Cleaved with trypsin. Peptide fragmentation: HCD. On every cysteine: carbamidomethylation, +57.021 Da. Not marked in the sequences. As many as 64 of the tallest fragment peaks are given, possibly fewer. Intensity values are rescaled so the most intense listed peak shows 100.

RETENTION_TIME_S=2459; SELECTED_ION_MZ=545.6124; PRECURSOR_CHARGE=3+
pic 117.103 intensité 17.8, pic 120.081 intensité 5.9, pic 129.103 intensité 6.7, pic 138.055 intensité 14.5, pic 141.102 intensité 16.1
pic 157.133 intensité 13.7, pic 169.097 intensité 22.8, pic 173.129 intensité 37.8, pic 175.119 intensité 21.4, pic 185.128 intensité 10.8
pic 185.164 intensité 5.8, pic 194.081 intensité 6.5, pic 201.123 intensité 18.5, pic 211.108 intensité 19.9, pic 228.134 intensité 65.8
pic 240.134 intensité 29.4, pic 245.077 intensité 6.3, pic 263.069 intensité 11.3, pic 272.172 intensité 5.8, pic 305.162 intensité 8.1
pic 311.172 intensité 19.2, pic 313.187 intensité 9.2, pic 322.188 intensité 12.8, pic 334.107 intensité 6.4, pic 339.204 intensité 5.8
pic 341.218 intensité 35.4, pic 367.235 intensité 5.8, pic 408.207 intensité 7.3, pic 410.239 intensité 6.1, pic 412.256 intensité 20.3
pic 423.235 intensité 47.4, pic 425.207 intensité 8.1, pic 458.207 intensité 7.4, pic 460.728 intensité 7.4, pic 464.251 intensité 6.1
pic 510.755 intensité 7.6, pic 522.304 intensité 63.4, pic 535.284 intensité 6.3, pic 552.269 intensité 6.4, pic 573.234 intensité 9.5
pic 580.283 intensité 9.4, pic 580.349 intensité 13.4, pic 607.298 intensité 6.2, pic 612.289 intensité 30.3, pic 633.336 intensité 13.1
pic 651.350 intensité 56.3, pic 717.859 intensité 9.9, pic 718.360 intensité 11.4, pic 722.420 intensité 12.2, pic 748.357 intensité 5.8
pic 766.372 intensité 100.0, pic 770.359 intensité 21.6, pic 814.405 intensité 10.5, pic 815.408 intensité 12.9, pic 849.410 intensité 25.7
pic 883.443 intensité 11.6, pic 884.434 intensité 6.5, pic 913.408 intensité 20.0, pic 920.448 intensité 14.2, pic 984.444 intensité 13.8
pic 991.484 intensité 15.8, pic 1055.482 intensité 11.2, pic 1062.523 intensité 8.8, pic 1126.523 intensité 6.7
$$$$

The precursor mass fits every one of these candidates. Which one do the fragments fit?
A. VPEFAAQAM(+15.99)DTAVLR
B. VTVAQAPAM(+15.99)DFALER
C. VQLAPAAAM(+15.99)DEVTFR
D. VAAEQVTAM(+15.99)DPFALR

C

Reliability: 0.99
Marked peaks: imm. F = 120.081 | internal AP-CO = 141.102 | internal LA-CO = 157.133 | internal AP = 169.097 | internal VT-CO = 173.129 | y1 = 175.119 | internal LA = 185.128 | internal VT = 201.123 | b2-NH3 = 211.108 | b2 = 228.134 | internal APA = 240.134 | internal DE = 245.077 | internal M(+15.99)D = 263.069 | y2-NH3 = 305.162 | internal APAA = 311.172 | internal QLA = 313.187 | y2 = 322.188 | internal AM(+15.99)D = 334.107 | b3 = 341.218 | internal QLAP = 410.239 | b4 = 412.256 | y3 = 423.235 | internal PAAAM(+15.99) = 458.207 | y4 = 522.304 | internal PAAAM(+15.99)D = 573.234 | b6 = 580.349 | y11++ = 612.289 | y5-H2O = 633.336 | y5 = 651.350 | b8 = 722.420 | y6-H2O = 748.357 | y6 = 766.372 | y7-CH4SO = 849.410 | y7 = 913.408 | y8-CH4SO = 920.448 | y8 = 984.444 | y9-CH4SO = 991.484 | y9 = 1055.482 | y10-CH4SO = 1062.523 | y10 = 1126.523